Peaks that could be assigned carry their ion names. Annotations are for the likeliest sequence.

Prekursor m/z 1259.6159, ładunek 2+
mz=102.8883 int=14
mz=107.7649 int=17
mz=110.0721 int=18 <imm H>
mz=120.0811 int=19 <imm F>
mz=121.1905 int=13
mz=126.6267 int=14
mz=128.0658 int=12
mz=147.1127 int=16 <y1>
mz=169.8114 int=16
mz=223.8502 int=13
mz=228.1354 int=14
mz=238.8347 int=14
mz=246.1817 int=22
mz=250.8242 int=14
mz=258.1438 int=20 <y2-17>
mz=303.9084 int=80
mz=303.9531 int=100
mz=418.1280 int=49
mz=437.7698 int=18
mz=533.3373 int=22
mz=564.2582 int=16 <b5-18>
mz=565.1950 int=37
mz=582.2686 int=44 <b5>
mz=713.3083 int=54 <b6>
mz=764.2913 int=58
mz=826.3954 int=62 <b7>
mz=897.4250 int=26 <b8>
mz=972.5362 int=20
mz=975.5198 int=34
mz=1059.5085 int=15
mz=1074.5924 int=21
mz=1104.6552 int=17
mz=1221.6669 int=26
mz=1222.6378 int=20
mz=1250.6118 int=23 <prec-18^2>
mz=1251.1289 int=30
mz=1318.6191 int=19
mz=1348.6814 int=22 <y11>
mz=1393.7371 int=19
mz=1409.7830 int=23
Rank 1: (ac)-MIASHMIAC(cam)LFTELNQNQVQK
Confidence: high
PTMs: acetylation on the N-terminus and carbamidomethylation on C9; Molecular formula: C108H176N30O33S3; Monoisotopic mass: 2517.2178 Da; Precursor error: -0.2 ppm; Share of listed intensity explained: 29%; Bond coverage: 6 of 20; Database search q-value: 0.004; Stretches of unproven order: M1-H5, C9-L10, F11-Q20

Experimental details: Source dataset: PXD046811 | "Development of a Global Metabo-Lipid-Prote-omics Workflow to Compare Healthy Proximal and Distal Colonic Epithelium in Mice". The sample is from Mus musculus. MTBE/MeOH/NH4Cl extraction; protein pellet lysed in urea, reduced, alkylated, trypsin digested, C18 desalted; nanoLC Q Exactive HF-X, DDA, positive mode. The sample: genotype: wild type; health: healthy. The proteins had been digested by trypsin. Data were collected with HCD fragmentation on Q Exactive HF-X.